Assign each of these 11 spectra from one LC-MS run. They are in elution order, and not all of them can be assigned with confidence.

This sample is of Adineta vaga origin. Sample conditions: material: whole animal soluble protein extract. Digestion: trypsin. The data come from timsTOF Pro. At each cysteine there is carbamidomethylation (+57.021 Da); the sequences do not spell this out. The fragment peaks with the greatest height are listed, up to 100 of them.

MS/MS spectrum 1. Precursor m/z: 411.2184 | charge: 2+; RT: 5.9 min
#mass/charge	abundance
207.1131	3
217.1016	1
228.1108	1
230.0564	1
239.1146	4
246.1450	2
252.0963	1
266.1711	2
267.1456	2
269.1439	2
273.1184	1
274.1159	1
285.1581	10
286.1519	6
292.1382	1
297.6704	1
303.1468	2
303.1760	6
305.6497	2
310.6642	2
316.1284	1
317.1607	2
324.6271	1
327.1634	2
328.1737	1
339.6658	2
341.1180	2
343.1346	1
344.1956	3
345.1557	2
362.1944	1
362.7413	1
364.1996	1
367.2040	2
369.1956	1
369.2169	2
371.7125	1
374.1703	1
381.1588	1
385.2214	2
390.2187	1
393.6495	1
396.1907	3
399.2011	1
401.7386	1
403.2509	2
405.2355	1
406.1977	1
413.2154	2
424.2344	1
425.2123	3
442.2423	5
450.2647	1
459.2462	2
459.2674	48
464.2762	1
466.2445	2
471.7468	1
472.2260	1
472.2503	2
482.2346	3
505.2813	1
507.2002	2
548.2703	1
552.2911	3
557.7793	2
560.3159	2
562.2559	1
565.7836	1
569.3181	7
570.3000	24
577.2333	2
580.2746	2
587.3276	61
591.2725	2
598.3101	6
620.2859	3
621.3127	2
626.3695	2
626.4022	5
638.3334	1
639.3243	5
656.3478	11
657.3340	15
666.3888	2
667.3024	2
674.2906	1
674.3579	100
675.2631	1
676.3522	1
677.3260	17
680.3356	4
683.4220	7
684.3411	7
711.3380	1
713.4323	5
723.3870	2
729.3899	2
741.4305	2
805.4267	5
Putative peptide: FSQGVQR
Reliability: probable
Calculated monoisotopic mass: 820.4192 Da
Explained intensity: 60%
Ion assignments: 303.1760 y(2), 459.2674 y(4), 587.3276 y(5), 674.3579 y(6), 286.1519 y(2)-17, 385.2214 y(3)-17, 442.2423 y(4)-17, 570.3000 y(5)-17, 656.3478 y(6)-18, 657.3340 y(6)-17, 345.1557 b(3)-18, 207.1131 a(2), 273.1184 SQG internal, 285.1581 QGV internal, 413.2154 QGVQ internal

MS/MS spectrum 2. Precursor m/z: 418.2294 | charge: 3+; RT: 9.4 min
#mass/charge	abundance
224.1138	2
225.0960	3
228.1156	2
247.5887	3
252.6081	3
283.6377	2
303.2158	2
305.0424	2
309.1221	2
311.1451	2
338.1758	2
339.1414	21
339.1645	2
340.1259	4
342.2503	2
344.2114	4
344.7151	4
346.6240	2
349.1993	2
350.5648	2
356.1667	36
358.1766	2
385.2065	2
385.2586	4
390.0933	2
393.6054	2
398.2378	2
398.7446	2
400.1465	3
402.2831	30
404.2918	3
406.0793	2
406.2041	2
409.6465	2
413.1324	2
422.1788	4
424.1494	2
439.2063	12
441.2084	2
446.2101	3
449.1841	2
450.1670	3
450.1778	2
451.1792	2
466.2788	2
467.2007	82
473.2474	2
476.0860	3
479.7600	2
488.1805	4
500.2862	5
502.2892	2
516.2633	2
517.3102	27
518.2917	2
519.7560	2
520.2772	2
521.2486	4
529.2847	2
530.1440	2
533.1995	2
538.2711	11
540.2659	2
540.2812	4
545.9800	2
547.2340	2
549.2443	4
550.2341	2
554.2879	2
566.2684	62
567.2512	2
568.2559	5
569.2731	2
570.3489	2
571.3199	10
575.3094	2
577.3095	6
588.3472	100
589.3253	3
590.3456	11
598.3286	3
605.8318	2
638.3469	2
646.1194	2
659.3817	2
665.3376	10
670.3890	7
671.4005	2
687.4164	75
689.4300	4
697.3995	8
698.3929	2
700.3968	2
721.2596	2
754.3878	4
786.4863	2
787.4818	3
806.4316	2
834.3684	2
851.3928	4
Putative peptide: no peptide assigned

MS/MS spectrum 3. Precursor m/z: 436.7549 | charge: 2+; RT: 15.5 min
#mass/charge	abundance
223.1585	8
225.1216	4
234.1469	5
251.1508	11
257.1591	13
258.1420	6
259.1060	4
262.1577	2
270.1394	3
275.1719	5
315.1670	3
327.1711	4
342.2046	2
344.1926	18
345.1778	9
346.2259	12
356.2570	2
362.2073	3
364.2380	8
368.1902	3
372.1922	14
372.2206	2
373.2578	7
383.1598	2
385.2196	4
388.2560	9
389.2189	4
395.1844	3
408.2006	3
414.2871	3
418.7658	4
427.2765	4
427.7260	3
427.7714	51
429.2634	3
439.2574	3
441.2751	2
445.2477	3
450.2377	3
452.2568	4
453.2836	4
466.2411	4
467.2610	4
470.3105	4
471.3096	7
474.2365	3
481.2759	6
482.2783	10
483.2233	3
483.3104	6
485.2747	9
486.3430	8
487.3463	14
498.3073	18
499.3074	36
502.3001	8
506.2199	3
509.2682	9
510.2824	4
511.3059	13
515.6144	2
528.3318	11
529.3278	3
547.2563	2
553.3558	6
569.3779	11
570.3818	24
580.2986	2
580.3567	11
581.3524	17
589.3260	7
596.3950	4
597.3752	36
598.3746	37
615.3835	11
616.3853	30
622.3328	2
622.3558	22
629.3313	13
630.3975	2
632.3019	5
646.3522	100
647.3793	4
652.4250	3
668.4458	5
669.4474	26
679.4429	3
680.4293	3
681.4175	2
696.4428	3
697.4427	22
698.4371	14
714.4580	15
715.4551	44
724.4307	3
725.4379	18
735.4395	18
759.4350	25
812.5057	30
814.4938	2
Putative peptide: HLLFQSK
Reliability: unlikely
Other candidates: HLIFQSK, unlikely
Ion assignments for the first candidate: 234.1469 y(2), 362.2073 y(3), 509.2682 y(4), 622.3558 y(5), 735.4395 y(6), 251.1508 b(2), 364.2380 b(3), 511.3059 b(4), 344.1926 y(3)-18, 345.1778 y(3)-17, 346.2259 b(3)-18, 622.3328 b(5)-17, 223.1585 a(2), 483.3104 a(4)

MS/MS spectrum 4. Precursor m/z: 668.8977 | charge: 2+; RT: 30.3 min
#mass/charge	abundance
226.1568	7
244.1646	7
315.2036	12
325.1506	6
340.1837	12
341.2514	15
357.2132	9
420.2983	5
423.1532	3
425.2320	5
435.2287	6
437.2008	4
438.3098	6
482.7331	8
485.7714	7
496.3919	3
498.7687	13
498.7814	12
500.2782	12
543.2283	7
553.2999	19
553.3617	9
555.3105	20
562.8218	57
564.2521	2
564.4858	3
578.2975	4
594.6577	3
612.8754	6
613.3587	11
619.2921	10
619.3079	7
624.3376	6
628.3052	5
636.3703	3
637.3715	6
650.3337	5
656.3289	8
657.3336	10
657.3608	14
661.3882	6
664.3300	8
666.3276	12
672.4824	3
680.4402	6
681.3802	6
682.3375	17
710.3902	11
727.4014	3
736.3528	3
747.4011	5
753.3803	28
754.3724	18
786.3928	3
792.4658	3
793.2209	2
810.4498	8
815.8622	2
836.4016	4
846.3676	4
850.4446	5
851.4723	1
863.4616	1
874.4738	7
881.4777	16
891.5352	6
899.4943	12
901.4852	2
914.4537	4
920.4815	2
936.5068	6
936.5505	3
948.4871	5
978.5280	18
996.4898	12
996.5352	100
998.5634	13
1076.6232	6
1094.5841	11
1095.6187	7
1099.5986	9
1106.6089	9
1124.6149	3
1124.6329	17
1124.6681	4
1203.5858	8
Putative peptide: no reliable match

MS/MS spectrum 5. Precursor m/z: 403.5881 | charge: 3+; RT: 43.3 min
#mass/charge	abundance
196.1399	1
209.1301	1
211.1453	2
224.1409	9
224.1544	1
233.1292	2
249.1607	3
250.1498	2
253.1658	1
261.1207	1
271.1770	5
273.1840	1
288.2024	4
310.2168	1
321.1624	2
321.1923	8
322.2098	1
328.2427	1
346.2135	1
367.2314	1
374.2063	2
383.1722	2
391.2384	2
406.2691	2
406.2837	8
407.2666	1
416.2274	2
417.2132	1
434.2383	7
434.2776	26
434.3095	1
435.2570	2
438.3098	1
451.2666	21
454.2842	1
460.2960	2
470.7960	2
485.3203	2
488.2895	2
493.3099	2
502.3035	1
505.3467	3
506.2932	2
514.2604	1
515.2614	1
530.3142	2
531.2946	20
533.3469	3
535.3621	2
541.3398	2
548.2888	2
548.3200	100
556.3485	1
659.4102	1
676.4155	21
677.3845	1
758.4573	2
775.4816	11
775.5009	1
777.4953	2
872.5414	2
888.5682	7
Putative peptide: no reliable match

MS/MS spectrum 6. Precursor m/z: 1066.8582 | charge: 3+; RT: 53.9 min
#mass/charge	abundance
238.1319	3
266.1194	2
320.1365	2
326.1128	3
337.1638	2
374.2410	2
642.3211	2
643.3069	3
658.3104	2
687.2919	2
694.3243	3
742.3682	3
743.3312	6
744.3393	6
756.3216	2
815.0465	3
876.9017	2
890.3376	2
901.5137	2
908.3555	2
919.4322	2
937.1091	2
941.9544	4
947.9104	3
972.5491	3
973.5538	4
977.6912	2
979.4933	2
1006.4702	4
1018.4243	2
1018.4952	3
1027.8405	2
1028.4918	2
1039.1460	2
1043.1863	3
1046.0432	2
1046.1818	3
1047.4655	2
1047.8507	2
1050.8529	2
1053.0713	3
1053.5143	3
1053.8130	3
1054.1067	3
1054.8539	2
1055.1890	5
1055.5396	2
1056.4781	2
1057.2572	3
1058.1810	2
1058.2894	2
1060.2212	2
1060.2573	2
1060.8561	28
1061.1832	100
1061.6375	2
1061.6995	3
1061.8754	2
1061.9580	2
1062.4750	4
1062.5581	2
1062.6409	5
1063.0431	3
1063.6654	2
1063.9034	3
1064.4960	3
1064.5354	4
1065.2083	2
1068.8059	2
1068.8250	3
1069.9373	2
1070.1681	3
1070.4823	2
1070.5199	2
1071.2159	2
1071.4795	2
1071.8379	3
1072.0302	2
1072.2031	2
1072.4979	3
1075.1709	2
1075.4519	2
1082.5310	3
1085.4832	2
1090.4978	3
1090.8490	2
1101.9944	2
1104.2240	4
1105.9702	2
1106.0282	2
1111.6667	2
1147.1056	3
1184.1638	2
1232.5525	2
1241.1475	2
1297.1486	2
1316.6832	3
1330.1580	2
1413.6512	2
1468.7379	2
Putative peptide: not identified

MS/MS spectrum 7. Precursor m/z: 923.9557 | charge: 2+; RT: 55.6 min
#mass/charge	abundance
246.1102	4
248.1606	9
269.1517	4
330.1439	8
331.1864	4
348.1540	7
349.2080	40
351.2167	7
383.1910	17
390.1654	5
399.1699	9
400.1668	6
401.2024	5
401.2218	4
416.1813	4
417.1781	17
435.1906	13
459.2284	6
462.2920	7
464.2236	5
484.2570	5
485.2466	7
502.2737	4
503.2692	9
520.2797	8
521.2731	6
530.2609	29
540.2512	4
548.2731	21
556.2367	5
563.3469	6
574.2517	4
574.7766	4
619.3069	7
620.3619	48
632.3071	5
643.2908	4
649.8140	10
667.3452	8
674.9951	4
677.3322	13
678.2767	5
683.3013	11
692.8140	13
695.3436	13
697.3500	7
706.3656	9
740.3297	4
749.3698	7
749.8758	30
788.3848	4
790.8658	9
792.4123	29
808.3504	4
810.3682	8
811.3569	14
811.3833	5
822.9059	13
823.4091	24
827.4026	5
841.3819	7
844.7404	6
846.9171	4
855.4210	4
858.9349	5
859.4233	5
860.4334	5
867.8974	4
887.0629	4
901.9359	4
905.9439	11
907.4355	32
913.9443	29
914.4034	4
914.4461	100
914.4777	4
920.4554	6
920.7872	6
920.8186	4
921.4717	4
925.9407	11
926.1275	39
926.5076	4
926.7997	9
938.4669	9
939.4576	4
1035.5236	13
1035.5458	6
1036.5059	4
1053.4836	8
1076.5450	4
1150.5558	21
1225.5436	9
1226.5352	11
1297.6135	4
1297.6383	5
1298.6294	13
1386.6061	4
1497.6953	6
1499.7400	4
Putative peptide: no reliable match
A peptide near this m/z would explain some peaks: EAFSLFDKDGDGTITTK (2+), giving 248.1606 y(2), 348.1540 b(3), 349.2080 y(3), 435.1906 b(4), 462.2920 y(4), 548.2731 b(5), 620.3619 y(6), 695.3436 b(6), 792.4123 y(8), 810.3682 b(7), 907.4355 y(9), 938.4669 b(8), 1053.4836 b(9), 1150.5558 y(11), 1225.5436 b(11)

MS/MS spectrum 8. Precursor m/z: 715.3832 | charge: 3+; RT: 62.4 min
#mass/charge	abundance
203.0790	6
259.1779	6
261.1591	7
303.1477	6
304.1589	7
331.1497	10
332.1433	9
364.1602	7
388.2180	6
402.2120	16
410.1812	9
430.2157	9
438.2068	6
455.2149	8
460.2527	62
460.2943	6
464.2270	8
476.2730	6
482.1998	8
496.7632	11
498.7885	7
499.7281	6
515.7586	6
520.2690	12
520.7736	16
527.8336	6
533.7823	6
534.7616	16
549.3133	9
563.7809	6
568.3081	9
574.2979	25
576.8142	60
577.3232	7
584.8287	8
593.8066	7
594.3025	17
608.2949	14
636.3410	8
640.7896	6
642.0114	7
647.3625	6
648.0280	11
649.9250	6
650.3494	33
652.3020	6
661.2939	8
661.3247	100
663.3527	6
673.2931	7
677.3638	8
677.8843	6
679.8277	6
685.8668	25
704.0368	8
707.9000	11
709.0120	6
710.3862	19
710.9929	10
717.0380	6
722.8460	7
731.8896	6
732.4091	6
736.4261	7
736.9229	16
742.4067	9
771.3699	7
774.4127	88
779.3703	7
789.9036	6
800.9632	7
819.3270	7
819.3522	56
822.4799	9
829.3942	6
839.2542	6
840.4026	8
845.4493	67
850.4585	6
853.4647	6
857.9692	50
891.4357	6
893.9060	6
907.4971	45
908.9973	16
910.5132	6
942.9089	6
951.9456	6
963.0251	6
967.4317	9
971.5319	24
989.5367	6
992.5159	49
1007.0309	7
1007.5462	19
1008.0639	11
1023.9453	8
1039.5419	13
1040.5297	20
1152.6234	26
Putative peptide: MAKINERPVIFALSNPTSR
Reliability: probable
Calculated monoisotopic mass: 2143.1572 Da
Explained intensity: 32%
Ion assignments: 460.2527 y(4), 574.2979 y(5), 661.3247 y(6), 774.4127 y(7), 845.4493 y(8), 992.5159 y(9), 496.7632 y(9)^2+, 907.4971 y(16)^2+, 963.0251 y(17)-17^2+, 677.3638 b(12)-17^2+

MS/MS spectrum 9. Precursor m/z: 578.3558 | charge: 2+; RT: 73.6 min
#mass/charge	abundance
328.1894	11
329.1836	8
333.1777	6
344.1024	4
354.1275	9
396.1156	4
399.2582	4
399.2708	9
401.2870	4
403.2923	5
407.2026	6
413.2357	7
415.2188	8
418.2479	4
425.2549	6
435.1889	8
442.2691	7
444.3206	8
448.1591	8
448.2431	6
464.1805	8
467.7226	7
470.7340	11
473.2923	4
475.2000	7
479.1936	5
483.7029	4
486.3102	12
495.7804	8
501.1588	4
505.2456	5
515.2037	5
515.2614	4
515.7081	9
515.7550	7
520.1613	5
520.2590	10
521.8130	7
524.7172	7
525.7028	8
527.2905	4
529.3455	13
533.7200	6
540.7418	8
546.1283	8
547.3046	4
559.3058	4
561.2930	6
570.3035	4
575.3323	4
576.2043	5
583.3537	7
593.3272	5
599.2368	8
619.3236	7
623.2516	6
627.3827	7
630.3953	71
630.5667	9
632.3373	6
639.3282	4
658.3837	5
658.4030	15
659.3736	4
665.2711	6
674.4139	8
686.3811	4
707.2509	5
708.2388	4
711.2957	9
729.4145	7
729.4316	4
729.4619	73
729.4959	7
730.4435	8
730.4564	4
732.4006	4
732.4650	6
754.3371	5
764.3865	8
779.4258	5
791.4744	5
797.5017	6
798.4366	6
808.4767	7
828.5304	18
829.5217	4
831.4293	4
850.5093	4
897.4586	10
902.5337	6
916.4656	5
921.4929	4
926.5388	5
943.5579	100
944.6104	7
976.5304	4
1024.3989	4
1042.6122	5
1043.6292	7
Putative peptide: IVDVVTQLLR
Reliability: probable
Calculated monoisotopic mass: 1154.7023 Da
Explained intensity: 38%
Ion assignments: 401.2870 y(3), 529.3455 y(4), 630.3953 y(5), 729.4619 y(6), 828.5304 y(7), 943.5579 y(8), 521.8130 y(9)^2+, 328.1894 b(3), 926.5388 y(8)-17, 850.5093 b(8)-18, 329.1836 VTQ internal, 415.2188 DVVT internal, 442.2691 VTQL internal

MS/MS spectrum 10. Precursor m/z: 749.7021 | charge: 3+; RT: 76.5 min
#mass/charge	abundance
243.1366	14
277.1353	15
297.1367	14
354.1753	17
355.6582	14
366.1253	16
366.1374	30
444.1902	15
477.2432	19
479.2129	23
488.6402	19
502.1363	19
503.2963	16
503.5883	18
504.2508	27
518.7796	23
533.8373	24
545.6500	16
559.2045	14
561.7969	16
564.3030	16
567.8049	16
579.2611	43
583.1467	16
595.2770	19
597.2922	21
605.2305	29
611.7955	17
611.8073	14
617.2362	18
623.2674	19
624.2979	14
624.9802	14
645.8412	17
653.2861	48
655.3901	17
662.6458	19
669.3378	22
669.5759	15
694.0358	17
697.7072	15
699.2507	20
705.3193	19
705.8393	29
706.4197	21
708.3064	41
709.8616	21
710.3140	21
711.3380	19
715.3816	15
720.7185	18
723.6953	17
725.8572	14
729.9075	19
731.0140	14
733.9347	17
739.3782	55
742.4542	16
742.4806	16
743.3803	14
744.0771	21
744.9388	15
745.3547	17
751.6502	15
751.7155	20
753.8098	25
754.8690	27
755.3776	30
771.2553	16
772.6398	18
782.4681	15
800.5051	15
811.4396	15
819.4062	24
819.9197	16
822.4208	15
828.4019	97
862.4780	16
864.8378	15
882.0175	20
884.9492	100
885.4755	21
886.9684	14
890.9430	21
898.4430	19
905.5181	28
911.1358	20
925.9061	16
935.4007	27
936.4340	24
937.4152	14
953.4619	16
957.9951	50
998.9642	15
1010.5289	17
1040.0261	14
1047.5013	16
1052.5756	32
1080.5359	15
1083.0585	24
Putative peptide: SDYILFVTSVDRPFSESER
Reliability: possible
Ion assignments: 504.2508 y(8)^2+, 754.8690 y(13)^2+, 828.4019 y(14)^2+, 884.9492 y(15)^2+, 1080.5359 y(18)^2+, 366.1253 b(3), 479.2129 b(4), 739.3782 b(6), 819.4062 y(14)-18^2+, 755.3776 y(13)^2+ isotope

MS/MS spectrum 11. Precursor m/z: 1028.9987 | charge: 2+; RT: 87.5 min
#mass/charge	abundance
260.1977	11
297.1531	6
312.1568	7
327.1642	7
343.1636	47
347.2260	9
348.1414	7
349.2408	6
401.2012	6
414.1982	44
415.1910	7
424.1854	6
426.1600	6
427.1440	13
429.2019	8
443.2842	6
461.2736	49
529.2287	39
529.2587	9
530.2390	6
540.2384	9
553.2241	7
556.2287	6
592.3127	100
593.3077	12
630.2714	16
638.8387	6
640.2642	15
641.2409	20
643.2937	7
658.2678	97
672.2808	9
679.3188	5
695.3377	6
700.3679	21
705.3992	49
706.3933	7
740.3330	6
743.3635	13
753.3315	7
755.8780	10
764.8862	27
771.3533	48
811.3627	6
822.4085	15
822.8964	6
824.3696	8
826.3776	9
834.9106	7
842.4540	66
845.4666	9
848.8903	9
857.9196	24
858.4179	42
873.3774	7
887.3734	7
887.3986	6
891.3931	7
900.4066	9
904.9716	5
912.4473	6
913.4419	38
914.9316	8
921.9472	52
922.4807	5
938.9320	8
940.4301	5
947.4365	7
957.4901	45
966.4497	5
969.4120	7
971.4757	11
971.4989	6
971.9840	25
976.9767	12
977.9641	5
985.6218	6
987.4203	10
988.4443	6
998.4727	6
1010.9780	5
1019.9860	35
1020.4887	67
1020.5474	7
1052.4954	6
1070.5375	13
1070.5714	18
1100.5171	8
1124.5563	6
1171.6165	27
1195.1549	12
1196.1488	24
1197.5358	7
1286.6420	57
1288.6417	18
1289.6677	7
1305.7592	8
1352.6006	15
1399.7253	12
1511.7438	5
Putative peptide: unassigned